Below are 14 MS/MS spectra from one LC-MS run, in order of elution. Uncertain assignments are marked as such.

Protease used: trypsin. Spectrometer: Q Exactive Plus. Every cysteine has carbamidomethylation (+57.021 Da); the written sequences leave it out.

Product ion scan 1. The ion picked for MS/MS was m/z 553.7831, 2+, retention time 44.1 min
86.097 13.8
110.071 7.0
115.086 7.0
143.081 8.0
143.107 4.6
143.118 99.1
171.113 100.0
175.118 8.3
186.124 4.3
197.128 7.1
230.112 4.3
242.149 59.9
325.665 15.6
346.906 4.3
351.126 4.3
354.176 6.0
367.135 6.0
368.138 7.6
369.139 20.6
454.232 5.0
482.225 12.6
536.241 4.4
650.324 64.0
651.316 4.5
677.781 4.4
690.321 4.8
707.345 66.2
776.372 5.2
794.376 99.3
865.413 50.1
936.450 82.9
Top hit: AVAASGPGSSFR
Chance of being right: 0.99
Not ruled out: none
Theoretical neutral mass: 1105.5516 Da | Bonds covered: 6 of 11 | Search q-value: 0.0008 | Residues the ladder does not order: A1-V2, P7-F11
Labelled peaks: internal-AA-CO (115.086), internal-AA (143.081), a2 (143.118), b2 (171.113), y1 (175.118), internal-AAS (230.112), b3 (242.149), y6(2+) (325.665), y7(2+) (354.176), y5-NH3 (536.241), y6 (650.324), y7-NH3 (690.321), y7 (707.345), y8-H2O (776.372), y8 (794.376), y9 (865.413), y10 (936.450)

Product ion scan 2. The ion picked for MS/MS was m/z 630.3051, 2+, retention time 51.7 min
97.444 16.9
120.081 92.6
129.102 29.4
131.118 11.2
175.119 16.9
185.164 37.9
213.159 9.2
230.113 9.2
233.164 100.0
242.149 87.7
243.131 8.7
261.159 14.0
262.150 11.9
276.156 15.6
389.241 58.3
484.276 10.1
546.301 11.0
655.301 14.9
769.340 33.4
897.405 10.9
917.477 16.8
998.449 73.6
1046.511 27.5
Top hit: FITQNTYESR picked at isotope +1
Chance of being right: 0.90
Not ruled out: none
Theoretical neutral mass: 1257.5990 Da | Bonds covered: 6 of 9 | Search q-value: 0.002 | Residues the ladder does not order: F1-I2, T6-E8
Labelled peaks: imm F (120.081), y1 (175.119), internal-TQ (230.113), a2 (233.164), b2 (261.159), y2 (262.150), y5 (655.301), y6 (769.340), y7 (897.405), y8 (998.449)

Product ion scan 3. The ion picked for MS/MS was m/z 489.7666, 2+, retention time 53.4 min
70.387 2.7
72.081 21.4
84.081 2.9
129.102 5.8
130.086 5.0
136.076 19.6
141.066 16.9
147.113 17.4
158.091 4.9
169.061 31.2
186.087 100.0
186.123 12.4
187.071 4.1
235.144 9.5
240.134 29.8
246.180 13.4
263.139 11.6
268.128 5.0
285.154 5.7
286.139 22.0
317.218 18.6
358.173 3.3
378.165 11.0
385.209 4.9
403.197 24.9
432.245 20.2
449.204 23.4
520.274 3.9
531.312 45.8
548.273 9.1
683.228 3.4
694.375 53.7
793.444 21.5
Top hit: ANVYVDAVK
Chance of being right: 0.99
Not ruled out: none
Theoretical neutral mass: 977.5182 Da | Bonds covered: 7 of 8 | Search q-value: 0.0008 | Residues the ladder does not order: A1-N2
Labelled peaks: imm V (72.081), imm K-NH3 (84.081), y1-H2O (129.102), y1-NH3 (130.086), imm Y (136.076), y1 (147.113), a2 (158.091), b2-NH3 (169.061), b2 (186.087), internal-DA (187.071), internal-VY-CO (235.144), y2 (246.180), internal-VY (263.139), b3-NH3 (268.128), b3 (285.154), internal-VDA (286.139), y3 (317.218), internal-YVD (378.165), internal-VDAV (385.209), y4 (432.245), internal-YVDA (449.204), y5 (531.312), y6 (694.375), y7 (793.444)

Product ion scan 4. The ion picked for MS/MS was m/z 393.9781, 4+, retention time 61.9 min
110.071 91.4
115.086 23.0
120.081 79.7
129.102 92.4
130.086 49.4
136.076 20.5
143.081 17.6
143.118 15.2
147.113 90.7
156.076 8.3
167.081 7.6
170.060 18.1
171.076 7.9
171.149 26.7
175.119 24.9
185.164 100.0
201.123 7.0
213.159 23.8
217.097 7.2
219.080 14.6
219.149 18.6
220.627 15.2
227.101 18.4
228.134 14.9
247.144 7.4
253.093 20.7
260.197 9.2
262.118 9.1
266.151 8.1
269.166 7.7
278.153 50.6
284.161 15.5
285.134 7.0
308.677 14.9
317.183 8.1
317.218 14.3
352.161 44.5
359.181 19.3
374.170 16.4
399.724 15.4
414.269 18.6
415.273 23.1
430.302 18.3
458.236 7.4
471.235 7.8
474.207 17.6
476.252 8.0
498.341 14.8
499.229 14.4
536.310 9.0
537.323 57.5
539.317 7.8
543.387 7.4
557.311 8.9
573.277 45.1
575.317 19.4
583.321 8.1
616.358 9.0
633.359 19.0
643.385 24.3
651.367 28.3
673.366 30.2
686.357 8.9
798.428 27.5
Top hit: KYPSVVVFNPHKR picked at isotope +2
Chance of being right: 0.99
Not ruled out: none
Theoretical neutral mass: 1569.8780 Da | Bonds covered: 6 of 12 | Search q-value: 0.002 | Residues the ladder does not order: K1-S4, P10-K12
Labelled peaks: imm H (110.071), imm F (120.081), imm Y (136.076), y1 (175.119), internal-PSV-H2O (266.151), y4(2+) (269.166), internal-PSV (284.161), y6(2+) (399.724), b4-H2O (458.236), b4 (476.252), y4 (537.323), b5-H2O (557.311), b5 (575.317), y10-NH3(2+) (583.321), y5 (651.367), y6 (798.428)

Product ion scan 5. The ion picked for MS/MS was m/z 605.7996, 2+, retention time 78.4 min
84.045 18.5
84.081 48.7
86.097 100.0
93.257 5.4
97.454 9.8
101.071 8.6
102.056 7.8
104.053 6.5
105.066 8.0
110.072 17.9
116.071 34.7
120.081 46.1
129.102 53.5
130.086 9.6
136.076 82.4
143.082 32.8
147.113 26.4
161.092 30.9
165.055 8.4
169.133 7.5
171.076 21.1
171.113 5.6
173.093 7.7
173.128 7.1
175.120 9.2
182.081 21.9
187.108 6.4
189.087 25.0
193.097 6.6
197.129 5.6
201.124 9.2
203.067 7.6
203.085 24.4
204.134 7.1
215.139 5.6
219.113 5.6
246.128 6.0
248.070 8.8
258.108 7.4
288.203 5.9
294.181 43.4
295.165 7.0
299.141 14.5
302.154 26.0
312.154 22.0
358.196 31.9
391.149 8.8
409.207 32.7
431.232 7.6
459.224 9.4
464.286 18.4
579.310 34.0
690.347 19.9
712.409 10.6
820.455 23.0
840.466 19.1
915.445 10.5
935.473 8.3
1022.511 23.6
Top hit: STSDLQDGIFK
Chance of being right: 0.99
Not ruled out: none
Theoretical neutral mass: 1209.5877 Da | Bonds covered: 7 of 10 | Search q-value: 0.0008 | Residues the ladder does not order: S1-T2, L5-Q6, G8-I9
Labelled peaks: imm Q-NH3 (84.045), imm K-NH3 (84.081), imm L/I (86.097), imm Q (101.071), imm F (120.081), y1-H2O (129.102), y1-NH3 (130.086), y1 (147.113), a2 (161.092), b2-H2O (171.076), b2 (189.087), b3-H2O (258.108), y2 (294.181), b4 (391.149), y4 (464.286), y5 (579.310), y6-NH3 (690.347), y7 (820.455), y8 (935.473), y9 (1022.511)

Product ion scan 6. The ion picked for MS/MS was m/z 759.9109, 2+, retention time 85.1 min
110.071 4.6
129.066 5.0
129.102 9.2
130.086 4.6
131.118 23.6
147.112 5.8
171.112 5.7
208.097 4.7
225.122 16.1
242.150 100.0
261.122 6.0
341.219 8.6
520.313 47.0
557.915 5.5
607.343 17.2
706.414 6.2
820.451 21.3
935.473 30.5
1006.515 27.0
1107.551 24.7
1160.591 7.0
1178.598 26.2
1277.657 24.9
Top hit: LQVATAN[Deamidated]NVSPYIK
Chance of being right: 0.95
Not ruled out: LQVATANN[Deamidated]VSPYIK, probability 0.05
The peaks do not settle the modification site.
Theoretical neutral mass: 1517.8090 Da | Bonds covered: 10 of 13 | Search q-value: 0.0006 | Residues the ladder does not order: L1-Q2, P11-I13
Labelled peaks for the leading candidate: y1-H2O (129.102), y1-NH3 (130.086), y1 (147.112), internal-VA (171.112), b2-NH3 (225.122), b2 (242.150), internal-PY (261.122), b3 (341.219), y4 (520.313), y5 (607.343), y6 (706.414), y7 (820.451), y8 (935.473), y9 (1006.515), y10 (1107.551), y11-H2O (1160.591), y11 (1178.598), y12 (1277.657)

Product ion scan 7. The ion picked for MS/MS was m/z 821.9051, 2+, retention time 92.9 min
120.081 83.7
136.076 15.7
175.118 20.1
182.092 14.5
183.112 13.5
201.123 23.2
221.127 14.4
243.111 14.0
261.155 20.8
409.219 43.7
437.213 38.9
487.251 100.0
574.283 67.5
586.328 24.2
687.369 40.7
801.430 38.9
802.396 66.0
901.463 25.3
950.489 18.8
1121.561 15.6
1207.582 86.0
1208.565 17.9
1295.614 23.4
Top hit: VTFSSGYVN[Deamidated]LSPENK
Chance of being right: 0.99
Not ruled out: none
Theoretical neutral mass: 1641.7886 Da | Bonds covered: 10 of 14 | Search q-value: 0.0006 | Residues the ladder does not order: V1-T2, G6-Y7, P12-E13, N14-K15
Labelled peaks: imm F (120.081), imm Y (136.076), b2-H2O (183.112), b2 (201.123), y2 (261.155), y4 (487.251), y5 (574.283), y6 (687.369), y7 (802.396), y8 (901.463), y10 (1121.561), y11 (1208.565), y12 (1295.614)

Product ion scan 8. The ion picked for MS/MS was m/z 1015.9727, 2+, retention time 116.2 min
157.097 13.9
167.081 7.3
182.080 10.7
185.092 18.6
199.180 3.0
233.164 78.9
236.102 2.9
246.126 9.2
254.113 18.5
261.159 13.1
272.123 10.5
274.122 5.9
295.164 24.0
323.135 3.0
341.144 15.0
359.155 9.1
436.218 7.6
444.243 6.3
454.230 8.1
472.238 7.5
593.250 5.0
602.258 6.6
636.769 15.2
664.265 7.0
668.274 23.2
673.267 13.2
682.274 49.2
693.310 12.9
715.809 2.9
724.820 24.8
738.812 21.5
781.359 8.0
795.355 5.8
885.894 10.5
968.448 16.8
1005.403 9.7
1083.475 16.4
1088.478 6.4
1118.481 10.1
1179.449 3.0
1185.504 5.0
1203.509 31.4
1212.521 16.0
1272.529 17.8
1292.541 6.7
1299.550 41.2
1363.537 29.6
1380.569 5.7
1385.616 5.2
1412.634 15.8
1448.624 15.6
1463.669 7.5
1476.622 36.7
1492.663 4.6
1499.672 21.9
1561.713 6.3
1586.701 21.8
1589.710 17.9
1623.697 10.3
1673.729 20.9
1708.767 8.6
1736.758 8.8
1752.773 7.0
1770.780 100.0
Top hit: FIPSSSLSEDREDCILY
Chance of being right: 0.99
Not ruled out: none
Theoretical neutral mass: 2029.9303 Da | Bonds covered: 13 of 16 | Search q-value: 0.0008 | Residues the ladder does not order: F1-I2, R11-D13
Labelled peaks: internal-PS-CO (157.097), internal-PS-H2O (167.081), y1 (182.080), internal-PS (185.092), a2 (233.164), internal-CI-CO (246.126), internal-PSS-H2O (254.113), b2 (261.159), internal-PSS (272.123), internal-CI (274.122), y2 (295.164), internal-PSSS (359.155), internal-PSSSL (472.238), y15(2+) (885.894), y7 (968.448), y8 (1083.475), y9 (1212.521), y10 (1299.550), y11 (1412.634), b13 (1463.669), y12 (1499.672), y13 (1586.701), b14 (1623.697), y14 (1673.729), y15-H2O (1752.773), y15 (1770.780)

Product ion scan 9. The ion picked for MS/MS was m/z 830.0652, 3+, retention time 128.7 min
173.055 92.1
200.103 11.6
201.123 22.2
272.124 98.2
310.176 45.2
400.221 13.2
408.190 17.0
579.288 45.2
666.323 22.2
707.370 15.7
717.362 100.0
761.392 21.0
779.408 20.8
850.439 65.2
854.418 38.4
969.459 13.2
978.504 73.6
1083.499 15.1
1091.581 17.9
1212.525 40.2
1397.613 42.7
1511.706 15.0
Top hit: [Carbamyl]-EVLGHSIAQLNAENDHPFYYK
Chance of being right: 0.90
Not ruled out: none
Theoretical neutral mass: 2487.1819 Da | Bonds covered: 14 of 20 | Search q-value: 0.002 | Residues the ladder does not order: L3-H5, N11-A12, P17-Y19, Y20-K21
Labelled peaks: b1 (173.055), internal-AQ (200.103), internal-SI (201.123), b2 (272.124), y2 (310.176), internal-SIAQ (400.221), internal-PFY (408.190), b5 (579.288), b6 (666.323), y5 (717.362), b7-H2O (761.392), b7 (779.408), b8 (850.439), y6 (854.418), y7 (969.459), b9 (978.504), y8 (1083.499), b10 (1091.581), y9 (1212.525), y11 (1397.613)

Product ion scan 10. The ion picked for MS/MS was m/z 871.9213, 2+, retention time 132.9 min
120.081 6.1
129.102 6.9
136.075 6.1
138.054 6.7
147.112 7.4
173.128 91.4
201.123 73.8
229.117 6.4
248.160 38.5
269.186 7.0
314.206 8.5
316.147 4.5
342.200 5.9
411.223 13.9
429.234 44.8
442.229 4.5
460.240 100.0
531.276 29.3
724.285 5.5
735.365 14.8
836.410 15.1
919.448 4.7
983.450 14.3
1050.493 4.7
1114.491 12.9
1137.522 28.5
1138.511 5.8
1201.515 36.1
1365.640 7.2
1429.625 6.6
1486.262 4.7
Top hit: SILDISMM[Oxidation]TGFAPDTK
Chance of being right: 0.98
Not ruled out: none
Theoretical neutral mass: 1741.8267 Da | Bonds covered: 12 of 15 | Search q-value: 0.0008 | Residues the ladder does not order: S1-I2, G10-F11, P13-D14
Labelled peaks: imm F (120.081), y1-H2O (129.102), y1 (147.112), a2 (173.128), b2 (201.123), internal-LD (229.117), y2 (248.160), b3 (314.206), internal-DIS (316.147), internal-ILD (342.200), b4-H2O (411.223), b4 (429.234), y4-H2O (442.229), y4 (460.240), y5 (531.276), y7 (735.365), y8 (836.410), y9-CH4SO (919.448), y9 (983.450), y10-CH4SO (1050.493), y10 (1114.491), y11-CH4SO (1137.522), y11 (1201.515), y13-CH4SO (1365.640), y13 (1429.625)

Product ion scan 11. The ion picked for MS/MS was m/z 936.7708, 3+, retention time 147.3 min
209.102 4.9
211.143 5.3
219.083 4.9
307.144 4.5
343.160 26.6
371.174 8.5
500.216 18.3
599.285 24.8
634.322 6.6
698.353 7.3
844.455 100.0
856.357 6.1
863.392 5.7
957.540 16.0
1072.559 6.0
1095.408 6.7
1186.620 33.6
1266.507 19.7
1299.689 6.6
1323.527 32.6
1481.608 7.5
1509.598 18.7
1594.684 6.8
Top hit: GEIDYRECGADGWINDIPLCEVVK
Chance of being right: 0.90
Not ruled out: none
Theoretical neutral mass: 2807.2895 Da | Bonds covered: 9 of 23 | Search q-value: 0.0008 | Residues the ladder does not order: G1-E7, C8-D11, P18-L19, C20-K24
Labelled peaks: internal-IP (211.143), internal-IND (343.160), internal-PLC (371.174), internal-PLCE (500.216), internal-PLCEV (599.285), y5 (634.322), internal-PLCEVV (698.353), y7 (844.455), b7 (863.392), y8 (957.540), y9 (1072.559), y10 (1186.620), b11 (1266.507), y11 (1299.689), b12 (1323.527), a13 (1481.608), b13 (1509.598)

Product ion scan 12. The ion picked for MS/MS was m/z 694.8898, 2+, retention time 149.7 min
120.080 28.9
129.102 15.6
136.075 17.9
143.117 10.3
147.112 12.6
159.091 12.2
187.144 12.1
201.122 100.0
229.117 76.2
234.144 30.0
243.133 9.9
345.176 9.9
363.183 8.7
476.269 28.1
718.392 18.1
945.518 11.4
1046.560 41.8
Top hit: DLITNIELLESK picked at isotope +1
Chance of being right: 0.99
Not ruled out: none
Theoretical neutral mass: 1386.7606 Da | Bonds covered: 8 of 11 | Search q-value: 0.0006 | Residues the ladder does not order: D1-L2, N5-I6, E7-L8
Labelled peaks: y1-H2O (129.102), y1 (147.112), a2 (201.122), b2 (229.117), y2 (234.144), internal-IE (243.133), y3-H2O (345.176), y3 (363.183), y4 (476.269), y6 (718.392), y8 (945.518), y9 (1046.560)

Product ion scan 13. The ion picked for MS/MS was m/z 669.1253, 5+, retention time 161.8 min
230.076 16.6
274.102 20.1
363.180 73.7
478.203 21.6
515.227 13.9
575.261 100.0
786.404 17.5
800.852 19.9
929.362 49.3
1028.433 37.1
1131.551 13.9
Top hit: VLNFDTLVDNISVDPVTGDLWVGCHPN[Deamidated]GMR
Chance of being right: 0.60
Not ruled out: none of these, probability 0.40
Labelled peaks: internal-DN (230.076), internal-TGD (274.102), y3 (363.180), y4 (478.203), y5 (575.261), b7-NH3 (786.404), y14(2+) (800.852), y8 (929.362), y9 (1028.433), b10 (1131.551)

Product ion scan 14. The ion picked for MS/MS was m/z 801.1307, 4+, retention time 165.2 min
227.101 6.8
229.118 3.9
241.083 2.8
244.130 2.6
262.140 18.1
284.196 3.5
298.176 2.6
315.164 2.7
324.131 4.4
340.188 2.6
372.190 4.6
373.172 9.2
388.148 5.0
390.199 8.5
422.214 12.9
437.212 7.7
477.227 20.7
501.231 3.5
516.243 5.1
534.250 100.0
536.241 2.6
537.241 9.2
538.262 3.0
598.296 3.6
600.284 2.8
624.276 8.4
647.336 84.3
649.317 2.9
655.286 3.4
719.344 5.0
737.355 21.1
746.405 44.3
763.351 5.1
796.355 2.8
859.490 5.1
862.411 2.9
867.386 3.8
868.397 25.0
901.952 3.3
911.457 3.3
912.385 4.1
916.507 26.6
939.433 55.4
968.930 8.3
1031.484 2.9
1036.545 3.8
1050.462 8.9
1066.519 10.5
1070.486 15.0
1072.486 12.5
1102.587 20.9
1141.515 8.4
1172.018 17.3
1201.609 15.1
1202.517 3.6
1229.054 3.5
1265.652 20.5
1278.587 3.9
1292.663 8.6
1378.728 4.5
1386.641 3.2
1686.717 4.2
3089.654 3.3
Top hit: NVAHN[Deamidated]SLMAMAEETGEHLYWGLVLGSQDK
Chance of being right: 0.70
Not ruled out: N[Deamidated]VAHNSLMAMAEETGEHLYWGLVLGSQDK, probability 0.30
The peaks do not settle the modification site.
Labelled peaks for the leading candidate: y2-H2O (244.130), y2 (262.140), y6-H2O(2+) (315.164), internal-AHN[Deamidated] (324.131), y3-H2O (372.190), y3-NH3 (373.172), internal-GSQD (388.148), y3 (390.199), b4 (422.214), internal-GEHL (437.212), y4 (477.227), y5-H2O (516.243), y5 (534.250), b5 (537.241), b6 (624.276), y6 (647.336), b7-H2O (719.344), b7 (737.355), y7 (746.405), y8 (859.490), b8 (868.397), y16(2+) (901.952), b17(2+) (912.385), y9 (916.507), b9 (939.433), b18(2+) (968.930), b19(2+) (1050.462), y19(2+) (1066.519), b10 (1070.486), y10 (1102.587), b11 (1141.515), b21(2+) (1172.018), y11 (1265.652), y12 (1378.728), b16 (1686.717)